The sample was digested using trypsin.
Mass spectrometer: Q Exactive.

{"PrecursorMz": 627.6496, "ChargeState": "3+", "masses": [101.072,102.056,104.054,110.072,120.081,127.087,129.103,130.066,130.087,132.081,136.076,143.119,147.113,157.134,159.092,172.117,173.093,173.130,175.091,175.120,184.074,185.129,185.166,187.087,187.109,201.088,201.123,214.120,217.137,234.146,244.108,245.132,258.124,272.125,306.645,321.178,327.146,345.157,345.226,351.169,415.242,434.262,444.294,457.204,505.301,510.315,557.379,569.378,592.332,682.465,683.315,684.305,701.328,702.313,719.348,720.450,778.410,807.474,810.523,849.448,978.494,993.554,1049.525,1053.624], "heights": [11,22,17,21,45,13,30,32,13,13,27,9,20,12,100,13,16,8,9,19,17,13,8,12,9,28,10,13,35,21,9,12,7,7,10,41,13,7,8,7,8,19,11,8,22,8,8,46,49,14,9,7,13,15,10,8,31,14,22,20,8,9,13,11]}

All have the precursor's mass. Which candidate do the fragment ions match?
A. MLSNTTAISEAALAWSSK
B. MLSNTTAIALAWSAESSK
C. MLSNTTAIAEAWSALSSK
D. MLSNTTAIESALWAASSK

Option C: MLSNTTAIAEAWSALSSK. The counts of b and y ions that match are 6 for A, 7 for B, 12 for C and 6 for D.

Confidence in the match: 99%
What each peak is: y1 (147.113) | y2 (234.146) | y3 (321.178) | y4 (434.262) | y5 (505.301) | y6 (592.332) | y7 (778.410) | y8 (849.448) | y9 (978.494) | y10 (1049.525) | b2 (245.132) | b7 (719.348) | y1-H2O (129.103) | y1-NH3 (130.087) | b7-H2O (701.328) | b7-NH3 (702.313) | a2 (217.137) | internal AI-CO (157.134) | internal TA (173.093) | internal LS-CO (173.130) | internal AI (185.129) | internal AE (201.088) | internal LS (201.123) | internal AW (258.124) | internal AEA (272.125) | internal AWS-H2O (327.146) | internal AWS (345.157) | immonium E (102.056) | immonium M (104.054) | immonium W (159.092)